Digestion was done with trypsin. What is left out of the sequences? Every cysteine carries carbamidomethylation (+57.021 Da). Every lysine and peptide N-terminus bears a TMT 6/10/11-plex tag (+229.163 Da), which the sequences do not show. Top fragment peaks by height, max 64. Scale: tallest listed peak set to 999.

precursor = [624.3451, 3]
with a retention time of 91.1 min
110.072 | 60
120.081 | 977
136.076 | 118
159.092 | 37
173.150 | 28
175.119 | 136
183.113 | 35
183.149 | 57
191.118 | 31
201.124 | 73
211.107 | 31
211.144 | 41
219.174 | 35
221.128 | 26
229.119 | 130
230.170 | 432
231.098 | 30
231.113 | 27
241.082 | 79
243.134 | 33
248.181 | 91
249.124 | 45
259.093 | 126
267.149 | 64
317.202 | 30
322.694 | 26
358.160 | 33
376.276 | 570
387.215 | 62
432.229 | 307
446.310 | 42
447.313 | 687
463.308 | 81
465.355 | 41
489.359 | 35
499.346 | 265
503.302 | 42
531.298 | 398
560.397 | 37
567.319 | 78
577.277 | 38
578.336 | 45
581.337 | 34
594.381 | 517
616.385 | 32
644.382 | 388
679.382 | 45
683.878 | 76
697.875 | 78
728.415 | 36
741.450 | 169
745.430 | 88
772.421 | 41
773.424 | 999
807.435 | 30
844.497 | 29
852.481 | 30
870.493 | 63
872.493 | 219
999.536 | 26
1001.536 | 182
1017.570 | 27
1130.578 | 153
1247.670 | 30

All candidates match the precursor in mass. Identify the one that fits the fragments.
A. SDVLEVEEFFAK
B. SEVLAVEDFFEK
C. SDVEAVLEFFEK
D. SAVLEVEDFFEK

Answer: A, SDVLEVEEFFAK.

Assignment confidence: near certain
Fragment assignments: b5 (773.424) | Imm-F (120.081) | y2 (447.313) | y1 (376.276) | y3 (594.381) | cleaved tag (230.170) | b3 (531.298) | b4 (644.382) | b2 (432.229) | b6 (872.493) | b7 (1001.536) | y4 (741.450) | b8 (1130.578) | internal-EV (229.119) | internal-EE (259.093) | a5 (745.430) | internal-EE-H2O (241.082) | internal-EV-CO (201.124) | y5 (870.493) | a3 (503.302) | internal-LE (243.134) | internal-EVE (358.160) | a4 (616.385) | internal-EV-H2O (211.107) | internal-EE-CO (231.098) | y5-H2O (852.481) | b1 (317.202) | a6 (844.497) | y6 (999.536)